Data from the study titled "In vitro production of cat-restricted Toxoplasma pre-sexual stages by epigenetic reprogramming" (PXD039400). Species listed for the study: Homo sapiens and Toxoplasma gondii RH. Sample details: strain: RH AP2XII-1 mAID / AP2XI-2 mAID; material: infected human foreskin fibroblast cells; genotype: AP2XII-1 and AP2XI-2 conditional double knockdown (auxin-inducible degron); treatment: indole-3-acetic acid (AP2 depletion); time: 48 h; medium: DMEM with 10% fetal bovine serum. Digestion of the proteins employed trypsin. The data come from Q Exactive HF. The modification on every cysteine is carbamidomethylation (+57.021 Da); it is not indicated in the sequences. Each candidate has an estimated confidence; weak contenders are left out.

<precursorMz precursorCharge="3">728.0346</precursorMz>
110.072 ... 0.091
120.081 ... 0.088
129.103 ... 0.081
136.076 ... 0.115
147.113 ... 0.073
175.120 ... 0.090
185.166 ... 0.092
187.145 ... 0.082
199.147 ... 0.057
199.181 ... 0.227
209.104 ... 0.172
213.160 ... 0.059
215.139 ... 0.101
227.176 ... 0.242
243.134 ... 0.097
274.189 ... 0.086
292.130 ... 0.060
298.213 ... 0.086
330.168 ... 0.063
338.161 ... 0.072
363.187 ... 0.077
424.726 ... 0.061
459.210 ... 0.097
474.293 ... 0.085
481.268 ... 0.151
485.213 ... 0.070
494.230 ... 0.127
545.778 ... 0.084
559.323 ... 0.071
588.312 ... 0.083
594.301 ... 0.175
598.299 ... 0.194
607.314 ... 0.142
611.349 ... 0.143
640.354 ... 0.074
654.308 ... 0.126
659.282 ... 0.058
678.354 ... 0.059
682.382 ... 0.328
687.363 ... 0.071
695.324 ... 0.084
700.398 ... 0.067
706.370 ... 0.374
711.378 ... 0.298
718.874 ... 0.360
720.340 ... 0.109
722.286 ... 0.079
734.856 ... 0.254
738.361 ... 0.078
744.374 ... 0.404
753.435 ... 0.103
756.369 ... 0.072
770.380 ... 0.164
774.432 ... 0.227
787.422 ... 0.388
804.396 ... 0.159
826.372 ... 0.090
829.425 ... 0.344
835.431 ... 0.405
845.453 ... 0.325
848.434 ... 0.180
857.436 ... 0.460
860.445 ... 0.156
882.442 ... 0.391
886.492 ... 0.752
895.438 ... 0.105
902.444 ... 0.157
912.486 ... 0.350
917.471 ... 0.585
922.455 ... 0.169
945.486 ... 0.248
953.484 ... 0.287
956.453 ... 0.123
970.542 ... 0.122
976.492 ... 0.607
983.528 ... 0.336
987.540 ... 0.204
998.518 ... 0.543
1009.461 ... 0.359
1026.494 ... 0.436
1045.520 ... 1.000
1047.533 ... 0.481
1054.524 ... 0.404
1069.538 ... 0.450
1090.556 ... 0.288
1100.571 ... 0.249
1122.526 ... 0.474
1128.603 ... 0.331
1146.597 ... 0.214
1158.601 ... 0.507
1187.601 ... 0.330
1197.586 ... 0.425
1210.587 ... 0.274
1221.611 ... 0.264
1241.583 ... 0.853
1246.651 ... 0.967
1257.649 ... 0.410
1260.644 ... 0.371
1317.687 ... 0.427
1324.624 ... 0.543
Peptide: LLIESSAGSGGYAFM(ox)AHDVLK, 99%
Chemical formula: C97H152N24O31S
Calculated mass: 2181.0776 Da
Mass error: +2.0 ppm
Share of listed intensity explained: 23%
Protein: Inhibitor of cysteine protease 1 (BN1205_077070, B6KAZ0)
Location: 108-128
Measured neutral mass: 2181.082 Da
Order taken from the database: I3-S6, G8-S9, D18-L20
Fragment assignments: 110.072 = H immonium, 120.081 = F immonium, 129.103 = y(1)-H2O, 136.076 = Y immonium, 147.113 = y(1), 199.181 = a(2), 227.176 = b(2), 474.293 = y(4), 611.349 = y(5), 654.308 = y(12)-NH3++, 682.382 = y(6), 734.856 = y(14)++, 770.380 = y(15)++, 829.425 = y(7), 976.492 = y(8), 983.528 = y(9)-CH4SO, 1026.494 = y(20)-NH3++, 1047.533 = y(9), 1146.597 = y(10)-CH4SO, 1210.587 = y(10), 1260.644 = y(12)-CH4SO, 1324.624 = y(12)
Probably mixed in: HAFEIIHLMTDK (2+), giving 209.104 = b(2), 363.187 = y(3), 485.213 = b(4), 494.230 = y(4), 598.299 = b(5), 607.314 = y(5), 744.374 = y(6), 970.542 = y(8), 1246.651 = y(10), 1317.687 = y(11)